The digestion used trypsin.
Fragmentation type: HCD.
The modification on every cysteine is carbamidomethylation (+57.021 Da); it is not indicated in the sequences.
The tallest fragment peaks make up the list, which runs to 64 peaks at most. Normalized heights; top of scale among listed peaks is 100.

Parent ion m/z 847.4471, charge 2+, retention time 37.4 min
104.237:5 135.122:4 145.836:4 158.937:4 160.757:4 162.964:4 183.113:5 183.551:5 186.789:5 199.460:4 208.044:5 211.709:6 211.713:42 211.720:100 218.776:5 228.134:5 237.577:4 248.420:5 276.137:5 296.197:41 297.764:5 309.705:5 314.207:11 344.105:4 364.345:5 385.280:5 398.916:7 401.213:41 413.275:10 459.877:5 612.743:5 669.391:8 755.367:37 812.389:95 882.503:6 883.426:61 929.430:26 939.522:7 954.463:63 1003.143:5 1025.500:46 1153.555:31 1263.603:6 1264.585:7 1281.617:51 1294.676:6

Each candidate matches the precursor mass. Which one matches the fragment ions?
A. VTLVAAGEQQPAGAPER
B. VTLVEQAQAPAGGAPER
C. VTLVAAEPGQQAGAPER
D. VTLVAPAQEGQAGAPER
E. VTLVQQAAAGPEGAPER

Pick E, VTLVQQAAAGPEGAPER. The counts of b and y ions that match are 4 for A, 4 for B, 4 for C, 4 for D and 13 for E.

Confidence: confident
Identified fragments: b2-H2O+ (183.113), int. VQ (228.134), b3-H2O+ (296.197), b3+ (314.207), a4+ (385.280), y3+ (401.213), b4+ (413.275), b6+ (669.391), y7+ (755.367), y8+ (812.389), b9+ (882.503), y9+ (883.426), b10+ (939.522), y10+ (954.463), y11+ (1025.500), y12+ (1153.555), y13-H2O+ (1263.603), y13-NH3+ (1264.585), y13+ (1281.617)